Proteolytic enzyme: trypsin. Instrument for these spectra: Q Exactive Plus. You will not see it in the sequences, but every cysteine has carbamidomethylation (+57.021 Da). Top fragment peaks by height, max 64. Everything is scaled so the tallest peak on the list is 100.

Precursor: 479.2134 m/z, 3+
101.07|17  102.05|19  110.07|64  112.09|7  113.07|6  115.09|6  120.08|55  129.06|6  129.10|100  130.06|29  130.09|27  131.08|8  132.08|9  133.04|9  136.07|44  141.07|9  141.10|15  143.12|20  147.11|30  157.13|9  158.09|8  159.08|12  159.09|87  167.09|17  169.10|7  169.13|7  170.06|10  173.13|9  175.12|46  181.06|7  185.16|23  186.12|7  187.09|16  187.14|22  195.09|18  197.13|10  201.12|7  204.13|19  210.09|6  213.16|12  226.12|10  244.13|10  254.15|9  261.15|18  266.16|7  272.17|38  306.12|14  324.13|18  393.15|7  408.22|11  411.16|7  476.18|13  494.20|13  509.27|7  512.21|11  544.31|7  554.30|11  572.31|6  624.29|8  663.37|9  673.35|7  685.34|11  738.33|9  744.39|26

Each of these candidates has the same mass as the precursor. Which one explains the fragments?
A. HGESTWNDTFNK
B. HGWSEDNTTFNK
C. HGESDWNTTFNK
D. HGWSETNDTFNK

Pick A, HGESTWNDTFNK.

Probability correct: 99%
Peak identities: 102.05 is immonium E; 110.07 is immonium H; 120.08 is immonium F; 129.10 is y1-H2O+; 130.09 is y1-NH3+; 131.08 is y2++; 147.11 is y1+; 159.09 is immonium W; 167.09 is a2+; 195.09 is b2+; 244.13 is y2-NH3+; 261.15 is y2+; 306.12 is b3-H2O+; 324.13 is b3+; 393.15 is b4-H2O+; 408.22 is y3+; 411.16 is b4+; 494.20 is b5-H2O+; 509.27 is y4+; 512.21 is b5+; 624.29 is y5+; 738.33 is y6+